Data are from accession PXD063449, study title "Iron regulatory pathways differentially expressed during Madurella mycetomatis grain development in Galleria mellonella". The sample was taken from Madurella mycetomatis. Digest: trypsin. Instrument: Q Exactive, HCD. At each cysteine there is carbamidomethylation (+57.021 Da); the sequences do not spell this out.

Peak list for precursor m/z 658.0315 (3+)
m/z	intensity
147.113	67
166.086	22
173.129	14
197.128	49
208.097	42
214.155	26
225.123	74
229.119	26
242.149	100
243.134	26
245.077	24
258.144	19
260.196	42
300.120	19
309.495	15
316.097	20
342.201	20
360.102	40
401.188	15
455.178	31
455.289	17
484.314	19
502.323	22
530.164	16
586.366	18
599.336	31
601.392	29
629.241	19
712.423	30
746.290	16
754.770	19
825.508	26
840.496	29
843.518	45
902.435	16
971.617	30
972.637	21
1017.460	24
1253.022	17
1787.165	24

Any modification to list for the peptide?
The answer is no.

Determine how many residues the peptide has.
Number of residues: 17.

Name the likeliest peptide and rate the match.
IQIDDESTVKELVELIK (very strong)

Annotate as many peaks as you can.
y1: 147.113
a2: 214.155
b2-NH3: 225.123
internal ID: 229.119
b2: 242.149
internal EL: 243.134
internal DE: 245.077
internal KE: 258.144
y2: 260.196
internal ELV: 342.201
internal DDE: 360.102
internal LVEL: 455.289
y4-H2O: 484.314
y4: 502.323
y10(2+): 586.366
y5: 601.392
y7-H2O: 825.508
y7: 843.518
y8: 971.617

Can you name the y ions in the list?
y1, y2, y4, y5, y7, y8 and y10.

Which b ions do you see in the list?
b2.

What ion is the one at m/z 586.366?
The peak at m/z 586.366 is the ion y10(2+), which here means the last 10 residues (TVKELVELIK), charge 2+.